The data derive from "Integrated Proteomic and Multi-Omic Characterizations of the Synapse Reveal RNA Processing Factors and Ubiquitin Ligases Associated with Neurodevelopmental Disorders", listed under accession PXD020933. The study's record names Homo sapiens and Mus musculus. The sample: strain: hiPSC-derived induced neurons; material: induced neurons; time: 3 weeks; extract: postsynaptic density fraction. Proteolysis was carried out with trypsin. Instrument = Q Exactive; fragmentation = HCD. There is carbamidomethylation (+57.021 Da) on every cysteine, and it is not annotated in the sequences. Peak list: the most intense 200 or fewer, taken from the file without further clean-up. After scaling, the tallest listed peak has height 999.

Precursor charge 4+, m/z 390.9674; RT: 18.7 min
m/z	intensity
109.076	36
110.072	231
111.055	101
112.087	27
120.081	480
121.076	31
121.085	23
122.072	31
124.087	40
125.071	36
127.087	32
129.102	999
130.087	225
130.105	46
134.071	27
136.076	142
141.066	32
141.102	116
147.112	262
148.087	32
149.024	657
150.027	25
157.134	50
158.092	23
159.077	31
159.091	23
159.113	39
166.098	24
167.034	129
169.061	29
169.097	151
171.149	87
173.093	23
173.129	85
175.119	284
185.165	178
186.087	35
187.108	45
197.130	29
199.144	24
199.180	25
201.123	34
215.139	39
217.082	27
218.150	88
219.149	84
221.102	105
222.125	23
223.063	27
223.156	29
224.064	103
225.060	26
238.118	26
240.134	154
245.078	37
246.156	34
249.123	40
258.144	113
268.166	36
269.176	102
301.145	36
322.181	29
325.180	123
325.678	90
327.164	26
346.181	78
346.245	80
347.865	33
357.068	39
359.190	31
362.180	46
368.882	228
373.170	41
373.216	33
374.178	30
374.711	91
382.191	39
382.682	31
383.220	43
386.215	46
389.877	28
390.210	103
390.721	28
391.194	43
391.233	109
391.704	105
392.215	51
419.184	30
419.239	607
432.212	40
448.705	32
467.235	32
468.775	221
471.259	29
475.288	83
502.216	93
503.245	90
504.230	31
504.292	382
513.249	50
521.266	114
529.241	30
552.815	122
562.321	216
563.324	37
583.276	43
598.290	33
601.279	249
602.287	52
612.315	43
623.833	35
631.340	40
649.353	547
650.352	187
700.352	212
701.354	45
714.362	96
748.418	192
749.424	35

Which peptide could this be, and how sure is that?
LVKEDEVVSSEKAK (confidence 0.99)

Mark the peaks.
129.102 y_1-18 | 130.087 y_1-17 | 130.105 y_1-18 isotope | 147.112 y_1 | 185.165 a_2 | 201.123 y_2-17 | 218.150 y_2 | 325.180 y_6^2 | 325.678 y_6^2 isotope | 346.245 y_3 | 373.170 internal KED | 374.711 y_7^2 | 432.212 internal SSEK | 475.288 y_4 | 502.216 internal KEDE | 562.321 y_5 | 563.324 y_5 isotope | 631.340 y_6-18 | 649.353 y_6 | 650.352 y_6 isotope | 714.362 b_6 | 748.418 y_7 | 749.424 y_7 isotope

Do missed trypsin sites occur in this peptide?
Missed sites: 2, after K3 and K12.

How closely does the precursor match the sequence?
The calculated m/z comes out at 390.9674, for an error of -0.1 ppm.